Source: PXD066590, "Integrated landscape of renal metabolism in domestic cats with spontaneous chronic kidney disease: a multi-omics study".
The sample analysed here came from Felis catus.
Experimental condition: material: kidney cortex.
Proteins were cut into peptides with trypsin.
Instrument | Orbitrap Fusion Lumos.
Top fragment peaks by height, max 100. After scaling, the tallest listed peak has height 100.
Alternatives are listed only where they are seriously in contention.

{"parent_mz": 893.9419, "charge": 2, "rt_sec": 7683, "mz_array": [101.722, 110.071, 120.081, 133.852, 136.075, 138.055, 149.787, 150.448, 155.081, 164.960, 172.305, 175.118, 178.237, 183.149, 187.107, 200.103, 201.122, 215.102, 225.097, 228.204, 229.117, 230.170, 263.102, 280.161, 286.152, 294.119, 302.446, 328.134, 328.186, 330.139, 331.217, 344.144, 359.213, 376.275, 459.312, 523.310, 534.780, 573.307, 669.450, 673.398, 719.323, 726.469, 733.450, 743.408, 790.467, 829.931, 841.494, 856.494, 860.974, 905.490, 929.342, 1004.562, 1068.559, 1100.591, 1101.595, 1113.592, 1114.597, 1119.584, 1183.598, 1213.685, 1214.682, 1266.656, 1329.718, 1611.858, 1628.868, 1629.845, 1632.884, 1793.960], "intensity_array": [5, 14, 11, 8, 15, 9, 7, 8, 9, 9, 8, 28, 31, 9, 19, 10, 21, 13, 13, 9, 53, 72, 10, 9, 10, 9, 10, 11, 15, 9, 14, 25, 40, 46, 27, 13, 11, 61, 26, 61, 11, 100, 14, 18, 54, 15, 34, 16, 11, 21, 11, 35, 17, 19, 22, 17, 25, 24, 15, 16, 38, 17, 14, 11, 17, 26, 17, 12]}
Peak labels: 376.275 = y1+ +K[+229.1629], 523.310 = y2+ +M[+15.9949], 733.450 = y4+ +PL, 790.467 = y5+ +G, 905.490 = y6+ +D, 1068.559 = y7+ +Y, 534.780 = y7++, 229.117 = b2+ +ID, 328.186 = b3+ +V, 719.323 = b6+ +EFD, 459.312 = y2-CH4SO+, 669.450 = y4-CH4SO+, 726.469 = y5-CH4SO+, 841.494 = y6-CH4SO+, 1004.562 = y7-CH4SO+, 1119.584 = y8-CH4SO+, 1266.656 = y9-CH4SO+, 201.122 = a2+, 344.144 = int(DVE), 120.081 = F immonium, 136.075 = Y immonium, 230.170 = intact tag
First choice: IDVEFDYDGPLM[+15.9949]K[+229.1629]
Probability: 99%
Mods: oxidation on M12 and a TMT 6/10/11-plex tag on K13
Calculated monoisotopic mass: 1785.8698 Da
Mass error: -0.3 ppm
Protein: 4-aminobutyrate aminotransferase, mitochondrial (ABAT, A0ABI7WPM3)
Location: 35-47
Species: Felis catus
Order not shown by the fragments: I1-D2, E4-D6, P10-L11